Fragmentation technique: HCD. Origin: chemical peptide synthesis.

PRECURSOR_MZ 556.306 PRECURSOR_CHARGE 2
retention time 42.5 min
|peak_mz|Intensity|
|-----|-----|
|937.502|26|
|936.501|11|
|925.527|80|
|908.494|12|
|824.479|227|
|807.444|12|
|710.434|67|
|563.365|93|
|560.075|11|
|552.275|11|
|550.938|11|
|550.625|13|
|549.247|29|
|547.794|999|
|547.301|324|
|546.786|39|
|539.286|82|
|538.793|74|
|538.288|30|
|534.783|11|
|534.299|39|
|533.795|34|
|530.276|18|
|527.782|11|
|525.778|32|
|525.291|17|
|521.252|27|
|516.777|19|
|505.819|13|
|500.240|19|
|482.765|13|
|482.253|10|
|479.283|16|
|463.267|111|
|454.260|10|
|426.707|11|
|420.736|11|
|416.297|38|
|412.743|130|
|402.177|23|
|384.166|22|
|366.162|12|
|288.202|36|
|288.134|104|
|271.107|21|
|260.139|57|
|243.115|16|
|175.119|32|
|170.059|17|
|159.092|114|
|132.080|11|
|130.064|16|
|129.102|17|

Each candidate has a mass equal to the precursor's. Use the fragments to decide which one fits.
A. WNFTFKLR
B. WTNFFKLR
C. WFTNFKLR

Option B: WTNFFKLR.

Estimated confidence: 99%
Labelled peaks:
- 175.119: y1
- 288.202: y2
- 416.297: y3
- 563.365: y4
- 710.434: y5
- 824.479: y6
- 412.743: y6^2
- 925.527: y7
- 463.267: y7^2
- 288.134: b2
- 402.177: b3
- 549.247: b4
- 937.502: b7
- 807.444: y6-NH3
- 908.494: y7-NH3
- 454.260: y7-H2O^2
- 384.166: b3-H2O
- 260.139: a2
- 521.252: a4
- 547.301: p-H2O^2
- 547.794: p-NH3^2
- 159.092: imm. W